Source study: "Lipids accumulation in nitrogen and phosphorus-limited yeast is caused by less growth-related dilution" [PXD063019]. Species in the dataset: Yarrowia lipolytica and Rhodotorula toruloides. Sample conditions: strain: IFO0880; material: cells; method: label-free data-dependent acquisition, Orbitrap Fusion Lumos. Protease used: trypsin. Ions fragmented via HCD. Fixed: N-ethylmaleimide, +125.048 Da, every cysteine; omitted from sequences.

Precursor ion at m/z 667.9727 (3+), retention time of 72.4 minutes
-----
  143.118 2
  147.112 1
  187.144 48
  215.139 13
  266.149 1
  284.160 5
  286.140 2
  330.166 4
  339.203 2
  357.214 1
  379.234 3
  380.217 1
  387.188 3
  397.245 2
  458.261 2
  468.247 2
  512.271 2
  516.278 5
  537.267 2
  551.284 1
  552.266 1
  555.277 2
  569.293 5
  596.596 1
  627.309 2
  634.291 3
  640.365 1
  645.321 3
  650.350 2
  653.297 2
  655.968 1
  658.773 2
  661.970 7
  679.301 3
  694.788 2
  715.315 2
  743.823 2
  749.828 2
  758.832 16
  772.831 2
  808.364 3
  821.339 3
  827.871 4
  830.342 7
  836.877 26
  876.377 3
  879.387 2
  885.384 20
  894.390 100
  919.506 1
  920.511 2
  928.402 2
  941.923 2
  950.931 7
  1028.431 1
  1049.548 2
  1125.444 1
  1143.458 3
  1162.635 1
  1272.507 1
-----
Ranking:
- TLDGVSIGNSLFDEPGSQK and a calcium ion in place of two protons (+37.947 Da), position not fixed by the fragments (0.90)
Precursor neutral mass: 2000.896 Da
Peaks accounted for: {"894.390": "y17++", "187.144": "a2+", "836.877": "y16++", "885.384": "y17-H2O++", "758.832": "y14++", "215.139": "b2+", "950.931": "y18++", "661.970": "precursor-H2O+++", "516.278": "y5+", "827.871": "y16-H2O++", "330.166": "b3+", "808.364": "y15++", "645.321": "y6+", "634.291": "y18+++", "387.188": "b4+", "749.828": "y14-H2O++", "715.315": "y13++", "941.923": "y18-H2O++", "627.309": "y6-H2O+", "658.773": "y12++", "286.140": "int(LDG)", "555.277": "b6-H2O+", "468.247": "b5-H2O+", "596.596": "y17+++", "357.214": "int(GVSI)", "147.112": "y1+"}